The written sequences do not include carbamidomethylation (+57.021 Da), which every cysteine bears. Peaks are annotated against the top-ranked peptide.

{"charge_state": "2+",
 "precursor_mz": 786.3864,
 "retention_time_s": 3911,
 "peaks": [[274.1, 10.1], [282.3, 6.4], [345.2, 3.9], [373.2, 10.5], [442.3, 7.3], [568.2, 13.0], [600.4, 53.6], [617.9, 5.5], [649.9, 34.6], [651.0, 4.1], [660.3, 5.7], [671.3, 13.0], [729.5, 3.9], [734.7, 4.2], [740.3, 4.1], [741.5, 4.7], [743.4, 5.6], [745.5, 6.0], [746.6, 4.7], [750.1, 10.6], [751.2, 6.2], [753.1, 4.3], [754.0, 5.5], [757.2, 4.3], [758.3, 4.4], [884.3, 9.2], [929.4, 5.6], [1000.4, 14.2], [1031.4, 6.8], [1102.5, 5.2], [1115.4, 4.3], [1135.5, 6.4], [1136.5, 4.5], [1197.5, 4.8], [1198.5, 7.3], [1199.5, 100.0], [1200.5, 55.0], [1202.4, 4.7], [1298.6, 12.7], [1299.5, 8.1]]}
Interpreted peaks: y6+ 671.3, y9+ +M(ox)NV 1031.4, y11+ +PA 1199.5, y11++ 600.4, y12+ +V 1298.6, y12++ 649.9, b2+ +LC 274.1, b3+ +V 373.2, a3+ 345.2, a6+ 660.3, y8+ or b8-NH3+ 884.3, y11+ isotope 1200.5
Leading candidate: LCVPAM(ox)NVNDSVTK(+8) - very strong
Chemical formula: C58[13C]6H110N16[15N]2O23S2 | Precursor error: +0.5 ppm | Matched intensity: 65% | Bond coverage: 4 of 13 | Observed mass: 1570.758 Da | Order taken from the database: L1-C2, P4-A5, M6-V8, N9-K14

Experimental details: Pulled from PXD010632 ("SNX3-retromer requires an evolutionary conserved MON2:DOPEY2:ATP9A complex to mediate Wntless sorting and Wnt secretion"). The specimen is from Homo sapiens. SILAC-labelled (light/medium/heavy) RPE-1 cells lysed in NP40 buffer; GFP nanotrap immunoisolation; pooled beads eluted in LDS buffer; SDS-PAGE separation; LC-MS/MS on LTQ Orbitrap Velos. Sample details: strain: RPE-1; material: cell lysate; extract: GFP nanotrap immunoprecipitation; silac channels: GFP (light), GFP-SNX3 (medium), GFP-SNX12 (heavy). Peptides were produced with trypsin as the protease. Peptides were fragmented with CID and the spectra were recorded on LTQ Orbitrap Velos. Fragments were measured at unit resolution, so match them within 0.5 m/z.